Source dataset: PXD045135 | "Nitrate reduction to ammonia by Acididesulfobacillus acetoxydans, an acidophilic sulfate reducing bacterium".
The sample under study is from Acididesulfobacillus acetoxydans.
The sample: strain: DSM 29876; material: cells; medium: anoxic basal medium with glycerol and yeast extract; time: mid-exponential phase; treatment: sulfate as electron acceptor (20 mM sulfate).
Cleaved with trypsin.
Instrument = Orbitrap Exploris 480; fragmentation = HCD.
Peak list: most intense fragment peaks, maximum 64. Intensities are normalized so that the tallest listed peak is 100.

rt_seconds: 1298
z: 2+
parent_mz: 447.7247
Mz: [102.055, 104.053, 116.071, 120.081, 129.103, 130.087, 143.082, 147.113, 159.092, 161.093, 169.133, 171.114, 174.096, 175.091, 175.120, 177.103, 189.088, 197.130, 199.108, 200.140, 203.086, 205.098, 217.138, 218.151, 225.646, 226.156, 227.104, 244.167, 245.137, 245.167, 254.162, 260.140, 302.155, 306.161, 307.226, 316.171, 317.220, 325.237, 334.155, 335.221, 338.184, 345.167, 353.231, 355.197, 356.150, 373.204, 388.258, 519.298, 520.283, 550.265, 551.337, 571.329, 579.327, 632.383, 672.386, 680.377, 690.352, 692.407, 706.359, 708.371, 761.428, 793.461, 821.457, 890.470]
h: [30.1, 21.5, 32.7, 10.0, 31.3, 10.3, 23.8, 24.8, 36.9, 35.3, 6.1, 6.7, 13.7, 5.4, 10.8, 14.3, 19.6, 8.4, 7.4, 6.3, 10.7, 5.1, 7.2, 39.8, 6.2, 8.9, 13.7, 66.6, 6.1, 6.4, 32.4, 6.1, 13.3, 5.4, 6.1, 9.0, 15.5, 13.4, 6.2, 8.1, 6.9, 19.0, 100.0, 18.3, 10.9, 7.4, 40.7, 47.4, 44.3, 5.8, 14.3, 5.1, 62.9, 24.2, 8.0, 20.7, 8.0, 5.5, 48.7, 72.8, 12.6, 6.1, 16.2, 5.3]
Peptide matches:
* STWFEPK | 0.99
Modified residues: none; Elemental formula: C43H59N9O12; Error: +7.3 ppm; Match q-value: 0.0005; Taxon: Acididesulfobacillus acetoxydans
What each peak is: 102.055 = imm(E), 120.081 = imm(F), 129.103 = y1-H2O, 130.087 = y1-NH3, 147.113 = y1, 159.092 = imm(W), 161.093 = a2, 189.088 = b2, 226.156 = y2-H2O, 244.167 = y2, 345.167 = y5-NH3^2, 355.197 = y3-H2O, 520.283 = y4, 706.359 = y5
Probably co-isolated: RPVPEELMAVAK [z=3] - 218.151 = y2, 254.162 = b2, 317.220 = y3, 353.231 = b3, 388.258 = y4, 519.298 = y5, 579.327 = b5, 632.383 = y6, 708.371 = b6, 761.428 = y7, 821.457 = b7, 890.470 = y8